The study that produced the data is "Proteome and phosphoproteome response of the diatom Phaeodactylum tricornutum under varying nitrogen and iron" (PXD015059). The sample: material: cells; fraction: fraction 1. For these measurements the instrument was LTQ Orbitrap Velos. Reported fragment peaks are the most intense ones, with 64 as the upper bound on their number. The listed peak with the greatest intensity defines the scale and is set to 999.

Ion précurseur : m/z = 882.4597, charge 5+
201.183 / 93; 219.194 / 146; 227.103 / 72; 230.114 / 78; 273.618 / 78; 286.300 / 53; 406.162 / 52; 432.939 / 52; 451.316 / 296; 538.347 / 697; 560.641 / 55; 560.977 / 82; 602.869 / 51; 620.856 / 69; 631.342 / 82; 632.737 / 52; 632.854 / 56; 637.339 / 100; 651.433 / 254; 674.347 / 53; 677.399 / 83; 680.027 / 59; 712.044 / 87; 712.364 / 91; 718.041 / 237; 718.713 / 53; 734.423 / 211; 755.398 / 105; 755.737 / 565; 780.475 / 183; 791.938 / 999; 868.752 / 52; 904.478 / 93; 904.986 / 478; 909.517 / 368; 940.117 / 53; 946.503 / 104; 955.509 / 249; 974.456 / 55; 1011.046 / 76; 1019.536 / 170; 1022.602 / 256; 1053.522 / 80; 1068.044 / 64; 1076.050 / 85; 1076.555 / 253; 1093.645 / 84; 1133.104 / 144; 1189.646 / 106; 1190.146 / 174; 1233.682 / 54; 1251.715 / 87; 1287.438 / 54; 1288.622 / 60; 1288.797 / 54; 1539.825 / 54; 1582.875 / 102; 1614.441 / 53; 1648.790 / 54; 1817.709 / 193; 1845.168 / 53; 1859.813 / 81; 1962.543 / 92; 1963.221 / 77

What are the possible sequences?
[+304.2054]-K[+304.2054]LM[+15.9949]GDALNDPETQNLLGQM[+15.9949]GDQFGTALEELSK[+304.2054] (firm, 99%)

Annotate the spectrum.
internal PE 227.10, internal TQ 230.11, y1 451.32, y2 538.35, b6 2+ 620.86, y3 651.43, b7 2+ 677.40, b8 2+ 734.42, y4 780.48, b9 2+ 791.94, b11 2+ 904.99, y5 909.52, b12-H2O 2+ 946.50, b12 2+ 955.51, b13 2+ 1019.54, y6 1022.60, b14-NH3 2+ 1068.04, b14 2+ 1076.56, y7 1093.65, b15 2+ 1133.10, b16 2+ 1189.65, b16 2+ 13C 1190.15, y9 1251.72, b9 1582.88